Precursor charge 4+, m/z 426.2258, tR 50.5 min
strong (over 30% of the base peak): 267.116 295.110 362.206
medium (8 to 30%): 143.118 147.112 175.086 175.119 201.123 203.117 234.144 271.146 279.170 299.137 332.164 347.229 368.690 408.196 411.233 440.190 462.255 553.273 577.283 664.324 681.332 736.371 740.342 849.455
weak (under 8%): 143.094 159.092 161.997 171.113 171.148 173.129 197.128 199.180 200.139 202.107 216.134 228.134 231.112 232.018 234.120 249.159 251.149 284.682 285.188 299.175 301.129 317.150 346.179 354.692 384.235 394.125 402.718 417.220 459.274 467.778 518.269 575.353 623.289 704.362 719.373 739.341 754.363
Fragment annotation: y1 +K 147.11, y2 +S 234.14, y3 +L 347.23, y4 +D 462.26, y5 +D 577.28, y6 +Y 740.34, b6 623.29, b7 +L 736.37, b7^2+ 368.69, b8 +I 849.46, y2-H2O 216.13, internal YDD 394.13
Leading candidate: DNGKHALIIYDDLSK
Confidence: confident, 99%
Alternatives: nothing close
PTMs: none
Formula: C75H120N20O25
Calculated mass: 1700.8733 Da
Precursor mass error: +0.4 ppm
Matched intensity: 25%
Organism: Mus musculus
Measured neutral mass: 1700.874 Da

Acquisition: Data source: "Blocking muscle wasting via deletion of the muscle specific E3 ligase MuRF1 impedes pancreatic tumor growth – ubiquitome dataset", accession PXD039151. The sample comes from Mus musculus. Experimental condition: material: tibialis anterior muscle (pooled); extract: diGly (K-ε-GG) ubiquitin remnant peptide enrichment. The protease used was trypsin. Peptides were fragmented with HCD and the spectra were recorded on Orbitrap Fusion Lumos.